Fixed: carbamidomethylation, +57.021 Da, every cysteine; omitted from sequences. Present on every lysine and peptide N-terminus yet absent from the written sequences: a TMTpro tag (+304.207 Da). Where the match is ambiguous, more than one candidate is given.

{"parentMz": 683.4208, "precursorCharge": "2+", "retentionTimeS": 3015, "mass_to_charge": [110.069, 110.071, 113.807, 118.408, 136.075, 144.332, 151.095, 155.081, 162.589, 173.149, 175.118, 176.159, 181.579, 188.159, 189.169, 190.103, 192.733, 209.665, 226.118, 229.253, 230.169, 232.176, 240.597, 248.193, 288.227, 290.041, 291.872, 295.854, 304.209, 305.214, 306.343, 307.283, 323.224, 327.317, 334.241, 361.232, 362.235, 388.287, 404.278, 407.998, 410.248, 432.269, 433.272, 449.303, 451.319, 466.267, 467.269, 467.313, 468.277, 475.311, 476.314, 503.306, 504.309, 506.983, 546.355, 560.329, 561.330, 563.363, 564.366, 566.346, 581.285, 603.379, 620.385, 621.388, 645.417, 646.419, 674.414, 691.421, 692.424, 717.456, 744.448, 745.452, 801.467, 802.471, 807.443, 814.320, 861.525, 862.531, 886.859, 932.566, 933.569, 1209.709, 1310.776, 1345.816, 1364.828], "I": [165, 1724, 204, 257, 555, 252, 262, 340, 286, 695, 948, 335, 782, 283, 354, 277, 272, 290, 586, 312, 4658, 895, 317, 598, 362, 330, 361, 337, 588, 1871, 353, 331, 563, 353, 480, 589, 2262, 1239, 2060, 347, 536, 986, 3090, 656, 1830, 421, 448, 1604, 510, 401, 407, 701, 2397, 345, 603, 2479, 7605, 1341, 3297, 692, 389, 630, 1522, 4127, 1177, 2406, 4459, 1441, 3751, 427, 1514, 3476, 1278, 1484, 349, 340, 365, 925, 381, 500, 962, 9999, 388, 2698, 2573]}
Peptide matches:
1) GAAGIAGP(ox)K [0.90]
PTMs: oxidation on P8 | Molecular formula: C48[13C]14H106N12[15N]4O17 | Monoisotopic mass: 1364.8273 Da | Precursor error: -0.2 ppm | Bonds covered: 8 of 8 | Organism: Mus musculus | Residues whose order the peaks leave open: none
Ions assigned:
451.319,y1
564.366,y2
621.388,y3
692.424,y4
862.531,y6
933.569,y7
362.235,b1
433.272,b2
504.309,b3
561.330,b4
674.414,b5
745.452,b6
802.471,b7
546.355,y2-H2O
603.379,y3-H2O
334.241,a1
476.314,a3
646.419,a5
717.456,a6
305.214,tag ion

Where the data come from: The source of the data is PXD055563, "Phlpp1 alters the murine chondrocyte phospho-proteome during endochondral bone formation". Taxonomy: Mus musculus. Recorded for this sample: material: chondrocytes; extract: total protein (unenriched); fraction: 10. Protease: trypsin. The data come from Orbitrap Fusion Lumos.